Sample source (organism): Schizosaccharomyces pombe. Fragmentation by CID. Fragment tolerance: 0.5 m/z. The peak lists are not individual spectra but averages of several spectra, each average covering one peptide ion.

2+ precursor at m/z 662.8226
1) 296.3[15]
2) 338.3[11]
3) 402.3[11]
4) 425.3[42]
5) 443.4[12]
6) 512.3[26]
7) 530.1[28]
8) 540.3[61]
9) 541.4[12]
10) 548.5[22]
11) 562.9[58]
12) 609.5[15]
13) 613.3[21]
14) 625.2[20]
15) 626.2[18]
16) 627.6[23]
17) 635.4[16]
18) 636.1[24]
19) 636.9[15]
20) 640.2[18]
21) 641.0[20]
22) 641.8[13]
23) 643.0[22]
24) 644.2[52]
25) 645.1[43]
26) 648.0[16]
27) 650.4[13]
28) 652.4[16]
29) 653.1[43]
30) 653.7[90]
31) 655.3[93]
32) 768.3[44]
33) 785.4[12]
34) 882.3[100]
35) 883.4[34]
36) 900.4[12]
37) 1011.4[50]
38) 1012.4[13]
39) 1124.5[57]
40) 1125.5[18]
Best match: VTLENLDDSYR, very high
Formula: C56H89N15O22; Monoisotopic mass: 1323.6307 Da; From protein: Probable glutamine--tRNA ligase (qrs1, Q9Y7Y8); Position in protein: 586-596; Order not shown by the fragments: Y10-R11
Fragment matches: 338.3 is y2 +YR, 425.3 is y3 +S, 540.3 is y4 +D, 655.3 is y5 +D, 768.3 is y6 +L, 882.3 is y7 +N, 1011.4 is y8 +E, 1124.5 is y9 +L, 562.9 is y9++, 613.3 is y10++ +T, 443.4 is b4, 785.4 is b7 +NLD, 900.4 is b8 +D, 296.3 is b3-H2O, 652.4 is b6-H2O, 653.7 is parent-H2O++, 541.4 is y4 iso1, 883.4 is y7 iso1, 1012.4 is y8 iso1, 1125.5 is y9 iso1